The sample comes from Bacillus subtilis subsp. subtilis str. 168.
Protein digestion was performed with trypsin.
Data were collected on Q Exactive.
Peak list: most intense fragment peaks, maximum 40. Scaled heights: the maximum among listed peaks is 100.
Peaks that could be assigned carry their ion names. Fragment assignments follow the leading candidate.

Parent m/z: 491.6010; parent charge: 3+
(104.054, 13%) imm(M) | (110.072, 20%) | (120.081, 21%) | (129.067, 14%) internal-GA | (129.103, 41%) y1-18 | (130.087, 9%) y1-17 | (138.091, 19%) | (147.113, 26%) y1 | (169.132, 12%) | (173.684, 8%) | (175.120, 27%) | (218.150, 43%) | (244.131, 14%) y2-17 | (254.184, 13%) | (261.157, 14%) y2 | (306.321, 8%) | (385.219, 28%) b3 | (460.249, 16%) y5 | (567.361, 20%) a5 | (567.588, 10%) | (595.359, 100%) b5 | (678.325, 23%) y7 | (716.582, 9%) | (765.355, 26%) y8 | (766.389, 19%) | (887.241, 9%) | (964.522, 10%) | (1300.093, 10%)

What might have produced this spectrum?
1. RDIPLISSMGAANK (confidence 99%)

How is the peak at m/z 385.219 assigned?
m/z 385.219 is assigned as b3, that is, the first 3 residues (RDI), charge 1+.

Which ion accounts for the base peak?
m/z 595.359 corresponds to b5, i.e. the first 5 residues (RDIPL), charge 1+.